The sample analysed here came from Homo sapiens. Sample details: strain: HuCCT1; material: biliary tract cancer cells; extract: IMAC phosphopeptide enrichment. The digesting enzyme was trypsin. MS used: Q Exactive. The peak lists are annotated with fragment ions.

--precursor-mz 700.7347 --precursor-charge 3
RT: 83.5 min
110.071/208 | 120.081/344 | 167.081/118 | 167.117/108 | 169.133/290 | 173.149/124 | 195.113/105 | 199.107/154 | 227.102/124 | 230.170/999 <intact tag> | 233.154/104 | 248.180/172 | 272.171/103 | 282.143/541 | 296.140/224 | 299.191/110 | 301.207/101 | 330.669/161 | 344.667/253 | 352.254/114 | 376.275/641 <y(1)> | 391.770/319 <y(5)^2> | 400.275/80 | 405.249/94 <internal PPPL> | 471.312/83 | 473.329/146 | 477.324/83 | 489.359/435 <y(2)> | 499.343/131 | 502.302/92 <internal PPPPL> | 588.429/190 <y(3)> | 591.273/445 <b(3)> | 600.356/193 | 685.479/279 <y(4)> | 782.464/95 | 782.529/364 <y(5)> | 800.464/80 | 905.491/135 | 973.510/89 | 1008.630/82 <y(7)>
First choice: [TMT6plex]-S[Phospho]PPPPPPLPEPPVLK[TMT6plex] (0.99)
Theoretical neutral mass: 2099.1838 Da; Mass error: -0.7 ppm; Share of listed intensity explained: 46%; Organism: Homo sapiens; Cleavage: one end was not made by the enzyme